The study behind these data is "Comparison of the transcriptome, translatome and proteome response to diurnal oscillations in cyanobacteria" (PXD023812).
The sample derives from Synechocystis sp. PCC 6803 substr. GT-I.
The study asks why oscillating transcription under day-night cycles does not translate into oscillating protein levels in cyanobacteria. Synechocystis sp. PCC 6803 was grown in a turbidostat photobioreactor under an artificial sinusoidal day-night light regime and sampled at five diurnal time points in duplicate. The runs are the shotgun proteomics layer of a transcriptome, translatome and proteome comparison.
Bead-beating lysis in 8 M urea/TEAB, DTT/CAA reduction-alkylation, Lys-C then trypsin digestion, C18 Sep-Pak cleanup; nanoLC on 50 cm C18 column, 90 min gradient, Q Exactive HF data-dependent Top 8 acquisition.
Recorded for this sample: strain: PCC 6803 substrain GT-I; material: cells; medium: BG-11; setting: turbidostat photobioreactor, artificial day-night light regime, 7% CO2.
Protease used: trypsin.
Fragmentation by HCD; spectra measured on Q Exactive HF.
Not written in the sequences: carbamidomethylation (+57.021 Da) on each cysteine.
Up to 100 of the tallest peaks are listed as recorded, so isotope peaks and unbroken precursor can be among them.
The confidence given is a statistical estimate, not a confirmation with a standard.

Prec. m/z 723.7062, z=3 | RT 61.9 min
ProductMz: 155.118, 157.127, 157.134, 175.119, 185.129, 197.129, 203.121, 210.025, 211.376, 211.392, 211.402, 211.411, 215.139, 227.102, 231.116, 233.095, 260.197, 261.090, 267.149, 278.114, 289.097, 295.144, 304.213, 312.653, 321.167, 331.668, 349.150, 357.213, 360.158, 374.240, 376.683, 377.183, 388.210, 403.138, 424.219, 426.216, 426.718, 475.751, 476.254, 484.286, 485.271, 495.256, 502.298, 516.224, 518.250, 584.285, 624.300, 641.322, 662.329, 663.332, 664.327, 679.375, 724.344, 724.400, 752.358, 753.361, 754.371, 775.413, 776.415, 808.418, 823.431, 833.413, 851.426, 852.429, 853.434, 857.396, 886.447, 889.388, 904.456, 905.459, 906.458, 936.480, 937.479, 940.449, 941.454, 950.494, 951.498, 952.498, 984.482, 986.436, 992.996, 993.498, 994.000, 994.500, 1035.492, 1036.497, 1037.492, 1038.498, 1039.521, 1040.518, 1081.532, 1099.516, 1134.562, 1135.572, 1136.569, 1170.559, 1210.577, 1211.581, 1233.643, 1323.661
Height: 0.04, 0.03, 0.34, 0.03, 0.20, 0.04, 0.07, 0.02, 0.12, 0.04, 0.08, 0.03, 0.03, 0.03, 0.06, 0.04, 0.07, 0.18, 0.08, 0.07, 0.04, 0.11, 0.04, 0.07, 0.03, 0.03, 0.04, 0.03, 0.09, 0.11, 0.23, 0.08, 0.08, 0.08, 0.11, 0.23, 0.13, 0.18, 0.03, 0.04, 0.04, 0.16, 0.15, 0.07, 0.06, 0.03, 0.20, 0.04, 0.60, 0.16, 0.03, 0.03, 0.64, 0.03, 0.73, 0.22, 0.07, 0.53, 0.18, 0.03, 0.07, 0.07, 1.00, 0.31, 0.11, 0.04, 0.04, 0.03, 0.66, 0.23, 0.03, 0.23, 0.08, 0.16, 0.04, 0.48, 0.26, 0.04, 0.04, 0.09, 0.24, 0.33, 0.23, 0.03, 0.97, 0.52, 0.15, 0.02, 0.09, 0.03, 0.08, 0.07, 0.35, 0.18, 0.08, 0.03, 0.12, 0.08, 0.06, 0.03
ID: ALPPTQAEQVVMEICQNLK
Reliability: 99%
Modifications: only the fixed ones
Elemental formula: C93H157N25O30S2
Precursor error: -0.1 ppm
Matched intensity: 55%
Cleavages seen: 12 of 18
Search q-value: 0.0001
Protein's organism: Synechocystis sp.
Residues the ladder does not order: A1-L2, P3-A7, L18-K19
Peaks accounted for: 260.20 = y2 +LK; 374.24 = y3 +N; 502.30 = y4 +Q; 662.33 = y5 +C; 331.67 = y5^2+; 775.41 = y6 +I; 388.21 = y6^2+; 904.46 = y7 +E; 1035.49 = y8 +M; 518.25 = y8^2+; 1134.56 = y9 +V; 1233.64 = y10 +V; 993.00 = y17^2+; 185.13 = b2 +AL; 679.38 = b7; 808.42 = b8 +E; 936.48 = b9 +Q; 357.21 = y3-NH3; 484.29 = y4-H2O; 485.27 = y4-NH3; 886.45 = y7-H2O; 984.48 = y17-NH3^2+; 157.13 = a2; 203.12 = internal VM-CO; 231.12 = internal VM; 233.10 = internal ME-CO; 261.09 = internal ME; 289.10 = internal CQ; 360.16 = internal VME; 403.14 = internal CQN; 424.22 = internal PPTQ; 495.26 = internal PPTQA; 516.22 = internal ICQN; 624.30 = internal PPTQAE; 663.33 = y5 isotope; 776.42 = y6 isotope; 905.46 = y7 isotope; 906.46 = y7 2nd isotope; 937.48 = b9 isotope; 993.50 = y17^2+ isotope; 994.00 = y17^2+ 2nd isotope; 994.50 = y17^2+ 3rd isotope; 1036.50 = y8 isotope; 1037.49 = y8 2nd isotope; 1038.50 = y8 3rd isotope; 1135.57 = y9 isotope; 1136.57 = y9 2nd isotope